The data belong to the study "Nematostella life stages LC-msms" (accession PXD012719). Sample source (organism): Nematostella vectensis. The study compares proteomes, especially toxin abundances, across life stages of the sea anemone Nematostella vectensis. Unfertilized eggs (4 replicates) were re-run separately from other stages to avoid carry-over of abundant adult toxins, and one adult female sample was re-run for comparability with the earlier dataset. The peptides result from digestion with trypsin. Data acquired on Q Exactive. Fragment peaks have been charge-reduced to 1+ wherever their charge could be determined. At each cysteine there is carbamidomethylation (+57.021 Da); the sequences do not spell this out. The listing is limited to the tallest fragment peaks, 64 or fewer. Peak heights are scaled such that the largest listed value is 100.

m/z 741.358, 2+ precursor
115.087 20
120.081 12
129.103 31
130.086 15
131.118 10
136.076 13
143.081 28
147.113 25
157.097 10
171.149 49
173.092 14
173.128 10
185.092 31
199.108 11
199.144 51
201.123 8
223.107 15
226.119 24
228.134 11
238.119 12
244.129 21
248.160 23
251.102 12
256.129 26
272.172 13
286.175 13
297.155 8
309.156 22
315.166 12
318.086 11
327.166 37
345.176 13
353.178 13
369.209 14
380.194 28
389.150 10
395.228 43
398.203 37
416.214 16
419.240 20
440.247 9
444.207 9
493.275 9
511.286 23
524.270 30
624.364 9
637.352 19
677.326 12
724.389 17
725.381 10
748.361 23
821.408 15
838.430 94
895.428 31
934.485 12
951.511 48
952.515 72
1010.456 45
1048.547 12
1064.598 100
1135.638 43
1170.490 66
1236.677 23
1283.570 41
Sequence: VVLCDFAEEFPR, weak, 50%; else VVICDFAEEFPR, weak, 50%
Precursor neutral mass: 1480.701 Da
Peak labels under the best match: 120.081 (Imm-F) | 171.149 (a(2)) | 199.144 (b(2)) | 272.172 (y(2)) | 389.150 (int LCD) | 419.240 (y(3)) | 677.326 (y(5)) | 748.361 (y(6)) | 895.428 (y(7)) | 1010.456 (y(8)) | 1170.490 (y(9)) | 1283.570 (y(10))